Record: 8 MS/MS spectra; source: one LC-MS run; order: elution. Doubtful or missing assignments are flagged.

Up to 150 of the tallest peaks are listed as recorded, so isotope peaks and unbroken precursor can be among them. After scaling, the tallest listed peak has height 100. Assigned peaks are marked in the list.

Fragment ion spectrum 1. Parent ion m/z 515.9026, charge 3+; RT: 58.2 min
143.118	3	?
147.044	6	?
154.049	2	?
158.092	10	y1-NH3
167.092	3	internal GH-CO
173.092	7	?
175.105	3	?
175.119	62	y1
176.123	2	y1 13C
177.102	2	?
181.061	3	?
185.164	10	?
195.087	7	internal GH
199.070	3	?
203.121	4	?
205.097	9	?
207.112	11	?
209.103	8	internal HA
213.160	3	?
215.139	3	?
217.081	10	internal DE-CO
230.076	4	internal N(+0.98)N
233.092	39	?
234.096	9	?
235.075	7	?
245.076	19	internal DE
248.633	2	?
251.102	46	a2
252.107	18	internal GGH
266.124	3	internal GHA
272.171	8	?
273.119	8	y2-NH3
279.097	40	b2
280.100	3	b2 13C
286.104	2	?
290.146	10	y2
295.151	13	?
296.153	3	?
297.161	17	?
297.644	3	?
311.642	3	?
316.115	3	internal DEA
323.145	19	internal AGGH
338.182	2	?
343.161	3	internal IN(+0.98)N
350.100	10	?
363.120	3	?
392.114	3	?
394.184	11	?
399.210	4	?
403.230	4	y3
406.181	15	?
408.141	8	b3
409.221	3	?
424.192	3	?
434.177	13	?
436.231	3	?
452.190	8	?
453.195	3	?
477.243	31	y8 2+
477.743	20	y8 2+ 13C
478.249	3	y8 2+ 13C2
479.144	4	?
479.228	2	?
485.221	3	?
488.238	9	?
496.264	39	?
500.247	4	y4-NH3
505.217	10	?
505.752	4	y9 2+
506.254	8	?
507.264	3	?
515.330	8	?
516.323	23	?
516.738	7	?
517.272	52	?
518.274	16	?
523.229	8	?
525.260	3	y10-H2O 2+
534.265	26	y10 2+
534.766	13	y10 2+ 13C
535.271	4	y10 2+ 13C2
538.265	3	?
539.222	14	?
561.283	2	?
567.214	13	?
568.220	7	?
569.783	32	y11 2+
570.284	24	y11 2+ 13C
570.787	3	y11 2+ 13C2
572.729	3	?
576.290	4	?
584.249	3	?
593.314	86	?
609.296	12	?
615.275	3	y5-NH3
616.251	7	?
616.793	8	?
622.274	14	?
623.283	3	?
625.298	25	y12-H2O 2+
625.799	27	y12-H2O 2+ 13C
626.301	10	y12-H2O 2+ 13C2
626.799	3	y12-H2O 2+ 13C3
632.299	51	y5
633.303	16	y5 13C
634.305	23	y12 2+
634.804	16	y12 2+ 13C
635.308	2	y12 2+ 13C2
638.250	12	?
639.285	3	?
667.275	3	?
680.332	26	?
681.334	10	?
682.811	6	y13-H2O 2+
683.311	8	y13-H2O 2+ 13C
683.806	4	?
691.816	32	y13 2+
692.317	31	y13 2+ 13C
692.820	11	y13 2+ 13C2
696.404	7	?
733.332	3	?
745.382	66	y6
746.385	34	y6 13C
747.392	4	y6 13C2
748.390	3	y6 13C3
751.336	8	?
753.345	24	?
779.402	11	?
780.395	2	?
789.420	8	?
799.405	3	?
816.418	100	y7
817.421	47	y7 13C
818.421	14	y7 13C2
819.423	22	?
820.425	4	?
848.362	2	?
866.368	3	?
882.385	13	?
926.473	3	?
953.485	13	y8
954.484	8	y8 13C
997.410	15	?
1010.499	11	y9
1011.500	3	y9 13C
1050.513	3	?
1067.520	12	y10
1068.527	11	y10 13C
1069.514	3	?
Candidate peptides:
1. YDEAGGHAIN(+0.98)NIDR (confidence 0.65)
2. YDEAGGHAINN(+0.98)IDR (confidence 0.30)

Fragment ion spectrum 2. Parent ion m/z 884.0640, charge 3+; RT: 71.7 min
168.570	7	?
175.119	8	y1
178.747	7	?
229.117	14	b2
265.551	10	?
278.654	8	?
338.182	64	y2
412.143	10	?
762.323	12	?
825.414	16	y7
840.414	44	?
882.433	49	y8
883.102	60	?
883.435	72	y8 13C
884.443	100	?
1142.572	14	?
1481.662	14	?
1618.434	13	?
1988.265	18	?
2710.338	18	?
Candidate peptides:
1. VEDSGTETAGTGTGTGSTGTGGTTIDYR picked at isotope +1 (confidence 0.60)

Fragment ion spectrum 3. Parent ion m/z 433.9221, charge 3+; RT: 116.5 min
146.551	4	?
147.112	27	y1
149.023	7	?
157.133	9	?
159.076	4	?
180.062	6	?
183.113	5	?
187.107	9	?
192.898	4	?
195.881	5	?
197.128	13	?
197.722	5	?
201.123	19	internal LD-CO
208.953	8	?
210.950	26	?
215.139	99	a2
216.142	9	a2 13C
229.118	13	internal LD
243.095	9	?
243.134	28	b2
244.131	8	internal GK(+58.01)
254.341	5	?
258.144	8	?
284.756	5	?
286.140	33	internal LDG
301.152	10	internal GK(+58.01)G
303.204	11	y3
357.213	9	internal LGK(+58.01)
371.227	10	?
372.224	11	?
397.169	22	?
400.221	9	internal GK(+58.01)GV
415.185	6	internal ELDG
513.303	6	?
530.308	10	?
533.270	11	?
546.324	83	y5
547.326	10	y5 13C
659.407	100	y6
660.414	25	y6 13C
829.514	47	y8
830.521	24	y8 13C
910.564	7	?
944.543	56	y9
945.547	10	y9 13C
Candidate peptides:
1. LELDGILGK(+58.01)GVK (confidence 0.35)
2. LELDGLLGK(+58.01)GVK (confidence 0.35)

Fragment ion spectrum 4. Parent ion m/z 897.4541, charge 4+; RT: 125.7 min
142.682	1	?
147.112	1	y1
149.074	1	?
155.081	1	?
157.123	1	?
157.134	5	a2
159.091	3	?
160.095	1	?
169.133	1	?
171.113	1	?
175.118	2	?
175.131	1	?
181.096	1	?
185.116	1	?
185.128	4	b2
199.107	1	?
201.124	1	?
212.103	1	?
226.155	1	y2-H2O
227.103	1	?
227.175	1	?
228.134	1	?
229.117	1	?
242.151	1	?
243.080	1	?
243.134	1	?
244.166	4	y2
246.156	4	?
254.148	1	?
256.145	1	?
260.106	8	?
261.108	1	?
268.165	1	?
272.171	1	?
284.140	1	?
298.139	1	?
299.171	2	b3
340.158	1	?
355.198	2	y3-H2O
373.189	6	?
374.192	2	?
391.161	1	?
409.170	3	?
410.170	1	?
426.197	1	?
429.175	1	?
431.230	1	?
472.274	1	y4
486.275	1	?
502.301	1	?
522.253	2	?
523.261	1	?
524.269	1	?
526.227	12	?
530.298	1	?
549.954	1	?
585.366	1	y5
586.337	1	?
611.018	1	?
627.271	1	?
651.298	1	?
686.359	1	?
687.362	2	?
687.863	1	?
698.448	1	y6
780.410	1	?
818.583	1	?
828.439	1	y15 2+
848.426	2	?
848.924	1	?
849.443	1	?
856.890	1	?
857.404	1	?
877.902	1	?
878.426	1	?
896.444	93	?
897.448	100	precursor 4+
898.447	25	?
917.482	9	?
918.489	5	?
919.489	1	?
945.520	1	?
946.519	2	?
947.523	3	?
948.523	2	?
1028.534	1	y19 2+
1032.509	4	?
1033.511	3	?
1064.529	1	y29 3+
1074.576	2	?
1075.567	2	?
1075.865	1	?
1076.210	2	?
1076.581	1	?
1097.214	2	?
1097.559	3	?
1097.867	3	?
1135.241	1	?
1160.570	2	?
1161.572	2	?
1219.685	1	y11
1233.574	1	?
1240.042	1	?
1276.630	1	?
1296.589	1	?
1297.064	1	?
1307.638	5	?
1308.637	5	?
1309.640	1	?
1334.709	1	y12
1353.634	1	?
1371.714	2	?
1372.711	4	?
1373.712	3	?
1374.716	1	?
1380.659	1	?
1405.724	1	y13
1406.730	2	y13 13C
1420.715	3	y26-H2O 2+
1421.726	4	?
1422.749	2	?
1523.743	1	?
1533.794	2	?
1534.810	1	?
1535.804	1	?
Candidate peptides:
1. ALNPGLYVYHC(+57.02)ATAPVGM(+15.99)HIAN(+0.98)GMYGLILVEPK (confidence 0.85)
Mods: carbamidomethylation on C11, oxidation on M18 and deamidation on N22
Molecular formula: C163H252N40O45S3
Theoretical neutral mass: 3585.7822 Da
Precursor mass error: +1.4 ppm
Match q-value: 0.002
Order taken from the database: A1-L2, G5-A14, P15-M18, H19-I20, G23-L27, V30-E31

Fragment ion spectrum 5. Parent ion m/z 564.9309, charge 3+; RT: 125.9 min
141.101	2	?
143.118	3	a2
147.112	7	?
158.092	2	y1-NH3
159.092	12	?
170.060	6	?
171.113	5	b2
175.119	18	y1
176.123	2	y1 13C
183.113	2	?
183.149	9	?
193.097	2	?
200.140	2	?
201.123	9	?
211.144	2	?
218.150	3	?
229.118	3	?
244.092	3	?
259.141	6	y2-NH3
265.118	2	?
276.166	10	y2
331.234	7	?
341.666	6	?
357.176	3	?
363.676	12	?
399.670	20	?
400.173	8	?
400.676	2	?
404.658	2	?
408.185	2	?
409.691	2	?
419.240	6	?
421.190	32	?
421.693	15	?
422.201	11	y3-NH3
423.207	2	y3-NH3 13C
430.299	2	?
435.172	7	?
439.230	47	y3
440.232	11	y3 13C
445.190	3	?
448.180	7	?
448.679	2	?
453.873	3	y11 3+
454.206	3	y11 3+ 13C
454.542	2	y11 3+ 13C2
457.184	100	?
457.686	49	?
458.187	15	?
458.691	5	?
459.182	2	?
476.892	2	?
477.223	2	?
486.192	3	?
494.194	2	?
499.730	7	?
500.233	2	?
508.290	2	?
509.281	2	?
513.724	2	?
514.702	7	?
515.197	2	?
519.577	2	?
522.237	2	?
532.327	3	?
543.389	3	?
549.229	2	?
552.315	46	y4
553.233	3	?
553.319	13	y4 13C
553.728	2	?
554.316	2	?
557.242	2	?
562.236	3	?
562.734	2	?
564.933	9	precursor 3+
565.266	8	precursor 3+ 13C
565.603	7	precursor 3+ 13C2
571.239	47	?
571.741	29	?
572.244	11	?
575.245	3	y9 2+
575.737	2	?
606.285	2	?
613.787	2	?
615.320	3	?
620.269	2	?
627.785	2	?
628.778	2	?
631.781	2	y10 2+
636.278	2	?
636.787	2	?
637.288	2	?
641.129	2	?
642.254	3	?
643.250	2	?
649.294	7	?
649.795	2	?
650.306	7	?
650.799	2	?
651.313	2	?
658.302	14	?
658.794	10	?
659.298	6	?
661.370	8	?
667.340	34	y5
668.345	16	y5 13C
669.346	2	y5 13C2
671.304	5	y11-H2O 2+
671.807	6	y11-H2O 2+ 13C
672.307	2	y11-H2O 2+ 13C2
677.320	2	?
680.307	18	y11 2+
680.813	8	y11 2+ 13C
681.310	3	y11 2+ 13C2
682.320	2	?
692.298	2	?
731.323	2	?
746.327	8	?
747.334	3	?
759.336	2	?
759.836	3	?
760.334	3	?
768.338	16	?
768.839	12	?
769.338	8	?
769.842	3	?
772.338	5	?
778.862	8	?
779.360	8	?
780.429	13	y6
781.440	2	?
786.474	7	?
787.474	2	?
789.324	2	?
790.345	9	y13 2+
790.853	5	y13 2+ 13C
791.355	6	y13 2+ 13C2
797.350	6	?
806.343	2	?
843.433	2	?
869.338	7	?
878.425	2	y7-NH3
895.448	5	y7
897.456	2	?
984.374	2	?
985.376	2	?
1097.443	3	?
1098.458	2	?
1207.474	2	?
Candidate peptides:
1. LGYPITDDLDIYTR + a calcium ion in place of two protons (+37.947 Da) (site open) (confidence 0.90)

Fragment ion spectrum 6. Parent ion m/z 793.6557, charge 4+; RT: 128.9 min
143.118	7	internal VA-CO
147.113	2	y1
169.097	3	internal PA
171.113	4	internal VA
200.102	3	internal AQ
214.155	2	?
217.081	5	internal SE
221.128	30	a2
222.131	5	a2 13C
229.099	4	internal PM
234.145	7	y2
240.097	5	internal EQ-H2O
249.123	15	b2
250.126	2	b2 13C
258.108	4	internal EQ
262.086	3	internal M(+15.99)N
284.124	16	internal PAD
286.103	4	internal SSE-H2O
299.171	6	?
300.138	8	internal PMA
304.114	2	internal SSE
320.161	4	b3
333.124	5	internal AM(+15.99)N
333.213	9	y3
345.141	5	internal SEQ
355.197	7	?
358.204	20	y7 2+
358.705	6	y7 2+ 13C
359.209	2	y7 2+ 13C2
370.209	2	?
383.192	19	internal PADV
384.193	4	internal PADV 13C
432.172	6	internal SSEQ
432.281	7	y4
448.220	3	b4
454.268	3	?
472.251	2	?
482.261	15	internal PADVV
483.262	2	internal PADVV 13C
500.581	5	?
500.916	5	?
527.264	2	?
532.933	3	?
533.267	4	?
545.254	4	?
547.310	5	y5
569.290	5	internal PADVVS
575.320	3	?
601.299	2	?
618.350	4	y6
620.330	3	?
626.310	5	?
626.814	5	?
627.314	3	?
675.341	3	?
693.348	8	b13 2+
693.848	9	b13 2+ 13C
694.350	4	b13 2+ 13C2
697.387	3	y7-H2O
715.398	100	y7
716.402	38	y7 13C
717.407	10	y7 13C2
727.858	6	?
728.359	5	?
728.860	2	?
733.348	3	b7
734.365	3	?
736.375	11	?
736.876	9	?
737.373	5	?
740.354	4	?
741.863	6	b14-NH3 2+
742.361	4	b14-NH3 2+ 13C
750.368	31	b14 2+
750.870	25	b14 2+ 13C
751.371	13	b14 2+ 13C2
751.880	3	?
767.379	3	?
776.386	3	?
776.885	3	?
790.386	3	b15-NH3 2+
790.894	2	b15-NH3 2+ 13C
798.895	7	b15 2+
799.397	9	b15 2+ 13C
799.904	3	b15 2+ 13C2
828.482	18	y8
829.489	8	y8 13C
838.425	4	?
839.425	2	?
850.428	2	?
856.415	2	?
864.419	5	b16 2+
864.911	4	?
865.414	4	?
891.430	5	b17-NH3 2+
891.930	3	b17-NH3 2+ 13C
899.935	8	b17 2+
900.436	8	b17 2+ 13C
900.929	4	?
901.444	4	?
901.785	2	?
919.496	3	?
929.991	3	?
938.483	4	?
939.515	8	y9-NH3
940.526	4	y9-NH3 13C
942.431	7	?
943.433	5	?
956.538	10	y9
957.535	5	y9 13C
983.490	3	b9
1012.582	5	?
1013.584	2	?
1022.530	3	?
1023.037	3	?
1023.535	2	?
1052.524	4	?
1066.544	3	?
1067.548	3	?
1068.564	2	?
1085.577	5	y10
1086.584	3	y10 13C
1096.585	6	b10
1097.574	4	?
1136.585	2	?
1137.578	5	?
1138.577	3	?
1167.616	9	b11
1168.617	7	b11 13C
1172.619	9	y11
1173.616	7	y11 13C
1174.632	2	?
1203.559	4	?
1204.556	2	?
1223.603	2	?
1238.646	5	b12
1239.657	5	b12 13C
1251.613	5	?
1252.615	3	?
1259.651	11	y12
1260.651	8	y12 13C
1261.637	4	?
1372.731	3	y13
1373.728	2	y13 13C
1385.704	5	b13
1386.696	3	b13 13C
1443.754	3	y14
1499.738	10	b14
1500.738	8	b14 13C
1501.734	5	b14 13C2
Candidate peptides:
1. TFAQDVALHIAAM(+15.99)NPMAISSEQIPADVVSK picked at isotope +1 (confidence 0.99)
Mods: oxidation on M13
Molecular formula: C138H224N36O45S2
Theoretical neutral mass: 3169.5788 Da
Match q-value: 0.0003
Order taken from the database: T1-F2, D5-A7, L8-H9

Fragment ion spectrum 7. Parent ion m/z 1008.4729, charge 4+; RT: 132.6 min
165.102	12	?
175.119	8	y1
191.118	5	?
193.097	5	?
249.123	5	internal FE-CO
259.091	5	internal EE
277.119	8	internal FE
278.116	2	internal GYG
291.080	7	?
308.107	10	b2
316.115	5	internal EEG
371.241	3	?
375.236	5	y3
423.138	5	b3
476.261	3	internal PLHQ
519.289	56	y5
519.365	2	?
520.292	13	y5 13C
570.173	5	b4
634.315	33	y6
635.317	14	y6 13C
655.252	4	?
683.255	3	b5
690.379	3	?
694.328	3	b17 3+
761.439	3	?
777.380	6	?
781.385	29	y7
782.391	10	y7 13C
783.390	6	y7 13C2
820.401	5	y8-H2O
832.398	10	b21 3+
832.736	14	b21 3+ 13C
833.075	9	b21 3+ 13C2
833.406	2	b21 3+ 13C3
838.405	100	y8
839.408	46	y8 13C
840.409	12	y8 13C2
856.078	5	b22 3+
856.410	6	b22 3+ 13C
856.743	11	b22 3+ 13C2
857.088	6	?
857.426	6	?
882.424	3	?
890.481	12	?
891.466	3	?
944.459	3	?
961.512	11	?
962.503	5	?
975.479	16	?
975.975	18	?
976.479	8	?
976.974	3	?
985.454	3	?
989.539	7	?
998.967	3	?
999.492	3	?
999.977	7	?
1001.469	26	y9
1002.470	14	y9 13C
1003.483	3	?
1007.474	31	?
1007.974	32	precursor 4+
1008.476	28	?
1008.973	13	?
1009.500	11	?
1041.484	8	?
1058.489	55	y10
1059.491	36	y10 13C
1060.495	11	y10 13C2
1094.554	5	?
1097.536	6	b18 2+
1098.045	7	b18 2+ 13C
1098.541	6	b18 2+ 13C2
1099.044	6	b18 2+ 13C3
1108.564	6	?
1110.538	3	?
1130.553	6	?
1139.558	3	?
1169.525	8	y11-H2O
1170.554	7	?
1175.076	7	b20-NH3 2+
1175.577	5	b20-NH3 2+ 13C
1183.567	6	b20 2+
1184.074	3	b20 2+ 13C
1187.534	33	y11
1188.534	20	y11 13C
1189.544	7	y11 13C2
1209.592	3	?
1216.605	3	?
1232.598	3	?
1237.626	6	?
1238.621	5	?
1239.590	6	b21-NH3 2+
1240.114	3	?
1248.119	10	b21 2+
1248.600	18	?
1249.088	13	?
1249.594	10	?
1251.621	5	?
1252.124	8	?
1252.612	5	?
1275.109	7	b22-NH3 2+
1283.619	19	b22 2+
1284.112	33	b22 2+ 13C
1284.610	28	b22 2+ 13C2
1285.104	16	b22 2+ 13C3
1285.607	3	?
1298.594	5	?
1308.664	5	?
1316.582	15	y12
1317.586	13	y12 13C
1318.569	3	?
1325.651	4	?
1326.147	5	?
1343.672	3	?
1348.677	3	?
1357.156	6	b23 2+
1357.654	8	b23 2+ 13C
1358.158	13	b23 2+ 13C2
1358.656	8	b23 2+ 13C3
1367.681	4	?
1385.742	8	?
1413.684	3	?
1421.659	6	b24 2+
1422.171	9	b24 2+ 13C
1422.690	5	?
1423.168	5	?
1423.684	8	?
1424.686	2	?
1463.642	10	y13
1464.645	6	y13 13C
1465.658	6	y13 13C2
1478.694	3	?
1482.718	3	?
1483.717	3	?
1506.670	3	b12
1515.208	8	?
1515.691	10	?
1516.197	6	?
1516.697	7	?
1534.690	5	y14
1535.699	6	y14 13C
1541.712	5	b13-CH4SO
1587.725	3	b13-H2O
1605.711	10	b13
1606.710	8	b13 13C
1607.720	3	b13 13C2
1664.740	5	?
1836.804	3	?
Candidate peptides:
1. FC(+57.02)DM(+15.99)LGTWQHLTVPLHQLTAEAFEEGYGFDGSSIR picked at isotope +2 (confidence 0.98)
Mods: carbamidomethylation on C2 and oxidation on M4
Molecular formula: C180H262N46O56S2
Theoretical neutral mass: 4027.8509 Da
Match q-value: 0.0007
Order taken from the database: F1-C2, G6-T12, P14-Q17, T19-A20, G31-S32, S33-I34

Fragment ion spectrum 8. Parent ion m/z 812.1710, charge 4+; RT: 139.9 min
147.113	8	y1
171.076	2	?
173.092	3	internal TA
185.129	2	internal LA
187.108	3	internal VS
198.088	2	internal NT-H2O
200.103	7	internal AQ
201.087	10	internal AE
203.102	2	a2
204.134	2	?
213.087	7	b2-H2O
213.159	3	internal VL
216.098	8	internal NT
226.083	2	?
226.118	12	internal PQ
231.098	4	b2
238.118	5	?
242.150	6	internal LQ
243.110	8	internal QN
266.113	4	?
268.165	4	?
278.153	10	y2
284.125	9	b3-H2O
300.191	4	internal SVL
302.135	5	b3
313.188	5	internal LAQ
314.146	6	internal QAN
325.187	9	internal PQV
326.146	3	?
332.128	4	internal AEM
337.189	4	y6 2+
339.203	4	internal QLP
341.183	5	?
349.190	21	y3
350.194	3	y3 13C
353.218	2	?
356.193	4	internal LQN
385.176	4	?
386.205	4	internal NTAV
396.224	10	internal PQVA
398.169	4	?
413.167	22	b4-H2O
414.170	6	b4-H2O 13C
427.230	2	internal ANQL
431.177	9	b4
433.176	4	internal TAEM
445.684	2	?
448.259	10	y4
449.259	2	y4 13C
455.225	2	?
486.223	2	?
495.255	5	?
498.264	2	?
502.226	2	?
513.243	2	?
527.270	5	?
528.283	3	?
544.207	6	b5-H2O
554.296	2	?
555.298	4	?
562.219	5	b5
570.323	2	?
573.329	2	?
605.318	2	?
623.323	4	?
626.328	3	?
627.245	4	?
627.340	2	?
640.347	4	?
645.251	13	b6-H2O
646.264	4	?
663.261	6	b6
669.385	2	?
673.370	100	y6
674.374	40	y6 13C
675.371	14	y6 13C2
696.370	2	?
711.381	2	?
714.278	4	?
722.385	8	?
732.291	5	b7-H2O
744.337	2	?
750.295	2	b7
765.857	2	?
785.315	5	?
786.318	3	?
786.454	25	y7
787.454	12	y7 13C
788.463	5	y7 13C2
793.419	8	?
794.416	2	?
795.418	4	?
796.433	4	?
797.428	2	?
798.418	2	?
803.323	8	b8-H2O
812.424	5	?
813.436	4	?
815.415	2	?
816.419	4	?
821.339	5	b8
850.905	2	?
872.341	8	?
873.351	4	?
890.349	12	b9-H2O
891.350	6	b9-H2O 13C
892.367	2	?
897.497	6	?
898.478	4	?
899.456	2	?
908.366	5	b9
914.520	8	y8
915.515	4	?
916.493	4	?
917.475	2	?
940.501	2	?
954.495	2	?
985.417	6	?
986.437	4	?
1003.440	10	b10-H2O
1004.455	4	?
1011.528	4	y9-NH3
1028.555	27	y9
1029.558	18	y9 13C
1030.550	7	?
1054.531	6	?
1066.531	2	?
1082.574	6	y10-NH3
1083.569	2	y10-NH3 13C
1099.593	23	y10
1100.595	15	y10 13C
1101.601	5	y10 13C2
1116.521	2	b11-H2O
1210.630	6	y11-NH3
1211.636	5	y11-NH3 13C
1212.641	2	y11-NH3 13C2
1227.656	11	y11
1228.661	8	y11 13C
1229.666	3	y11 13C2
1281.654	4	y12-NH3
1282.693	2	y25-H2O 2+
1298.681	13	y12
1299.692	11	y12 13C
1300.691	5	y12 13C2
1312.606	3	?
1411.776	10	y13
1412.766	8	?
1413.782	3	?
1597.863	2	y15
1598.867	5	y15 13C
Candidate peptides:
1. ETAEMTSASILQNTAVSVLAQANQLPQVAMK picked at isotope +1 (confidence 0.98)
Mods: none
Molecular formula: C137H234N38O48S2
Theoretical neutral mass: 3243.6479 Da
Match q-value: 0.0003
Order taken from the database: E1-T2, I10-V16, S17-V18, P26-Q27

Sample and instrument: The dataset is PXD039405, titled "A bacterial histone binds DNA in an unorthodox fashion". The sample: organism: Bdellovibrio bacteriovorus; material: cells; extract: whole cell extract; method: Q Exactive, HCD, 120 min gradient. Proteins were digested with trypsin. Fragmentation by HCD.